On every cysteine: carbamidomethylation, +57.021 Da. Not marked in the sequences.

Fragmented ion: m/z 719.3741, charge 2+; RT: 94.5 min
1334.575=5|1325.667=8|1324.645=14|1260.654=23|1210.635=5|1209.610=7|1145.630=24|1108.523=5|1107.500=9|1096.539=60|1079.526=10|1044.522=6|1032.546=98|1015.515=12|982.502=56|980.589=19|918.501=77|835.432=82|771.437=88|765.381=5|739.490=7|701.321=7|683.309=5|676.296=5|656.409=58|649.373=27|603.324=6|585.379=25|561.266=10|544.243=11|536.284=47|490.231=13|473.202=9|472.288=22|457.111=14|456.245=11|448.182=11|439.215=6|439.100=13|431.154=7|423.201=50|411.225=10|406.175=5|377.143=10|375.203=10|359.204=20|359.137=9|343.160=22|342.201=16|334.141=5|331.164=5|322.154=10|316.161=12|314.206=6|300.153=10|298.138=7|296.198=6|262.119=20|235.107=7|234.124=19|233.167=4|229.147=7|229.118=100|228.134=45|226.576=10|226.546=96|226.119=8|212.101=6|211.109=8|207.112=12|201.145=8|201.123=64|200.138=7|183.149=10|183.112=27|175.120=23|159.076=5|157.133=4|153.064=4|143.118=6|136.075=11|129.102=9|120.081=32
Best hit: IDINFDALITM[Oxidation]R
Reliability: 99%
Intensity explained: 66% | Bonds covered: 10 of 11 | Protein's organism: Fervidobacterium changbaicum | Residues the ladder does not order: D6-A7
Assigned peaks: {"175.120": "y_1 +R", "322.154": "y_2 +M[Oxidation]", "423.201": "y_3 +T", "536.284": "y_4 +I", "649.373": "y_5 +L", "835.432": "y_7 +DA", "982.502": "y_8 +F", "1096.539": "y_9 +N", "1324.645": "y_11 +DI", "229.118": "b_2 +ID", "342.201": "b_3 +I", "456.245": "b_4 +N", "359.204": "y_3-CH4SO", "406.175": "y_3-NH3", "472.288": "y_4-CH4SO", "656.409": "y_6-CH4SO", "771.437": "y_7-CH4SO", "918.501": "y_8-CH4SO", "1032.546": "y_9-CH4SO", "1079.526": "y_9-NH3", "1145.630": "y_10-CH4SO", "1260.654": "y_11-CH4SO", "211.109": "b_2-H2O", "439.215": "b_4-NH3", "201.123": "a_2", "314.206": "a_3", "300.153": "internal DAL", "334.141": "internal FDA", "343.160": "internal DIN", "375.203": "internal INF", "377.143": "internal NFD", "448.182": "internal NFDA", "490.231": "internal DINF", "120.081": "Imm-F"}

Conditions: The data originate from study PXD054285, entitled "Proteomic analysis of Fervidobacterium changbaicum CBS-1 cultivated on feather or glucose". The biological material was derived from Fervidobacterium changbaicum. Proteins were digested with trypsin. The instrument in this experiment was Orbitrap Exploris 480.